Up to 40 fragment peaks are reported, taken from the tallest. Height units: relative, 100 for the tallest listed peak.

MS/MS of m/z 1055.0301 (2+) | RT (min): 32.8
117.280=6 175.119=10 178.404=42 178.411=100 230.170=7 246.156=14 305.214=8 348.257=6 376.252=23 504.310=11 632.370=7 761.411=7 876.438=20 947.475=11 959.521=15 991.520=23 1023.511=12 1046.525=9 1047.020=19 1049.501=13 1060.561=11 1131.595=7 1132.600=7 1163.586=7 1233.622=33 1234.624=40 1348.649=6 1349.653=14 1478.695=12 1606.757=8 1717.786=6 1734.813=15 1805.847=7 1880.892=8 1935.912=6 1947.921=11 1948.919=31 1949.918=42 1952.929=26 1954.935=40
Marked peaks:
175.119,y1
246.156,y2
1049.501,y9
1233.622,y11
1348.649,y12
376.252,b1
504.310,b2
632.370,b3
761.411,b4
876.438,b5
947.475,b6
1060.561,b7
1131.595,b8
348.257,a1
1046.525,precursor-NH3++
305.214,cleaved tag
1047.020,precursor-NH3++ iso1
1132.600,b8 iso1
1234.624,y11 iso1
Peptide call: (tmtpro)-AQQEDALAQQAFEEAR
Chance of being right: 99%
Elemental formula: C83[13C]7H142N24[15N]2O32
Monoisotopic mass: 2108.0459 Da
Precursor mass error: -0.1 ppm
Explained intensity: 37%
Bonds covered: 10 of 15
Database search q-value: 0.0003
From protein: Core-binding factor subunit beta (CBFB, Q13951)
Protein positions: 132-147
Order not shown by the fragments: Q9-E14

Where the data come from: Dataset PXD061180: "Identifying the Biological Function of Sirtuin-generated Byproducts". Sample: Homo sapiens. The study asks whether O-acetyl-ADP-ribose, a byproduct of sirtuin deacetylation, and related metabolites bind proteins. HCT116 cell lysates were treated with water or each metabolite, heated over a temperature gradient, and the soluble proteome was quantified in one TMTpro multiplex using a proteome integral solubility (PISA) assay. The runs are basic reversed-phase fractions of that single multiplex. Recorded for this sample: strain: HCT116; material: cell lysate; extract: soluble fraction after 48-58 °C heat gradient; multiplexed treatments: water control, O-acetyl-ADP-ribose, ADP-ribose, nicotinamide, NAD, AMP (1 mM each). The proteins were cleaved with trypsin. Measured on Orbitrap Fusion Lumos (HCD).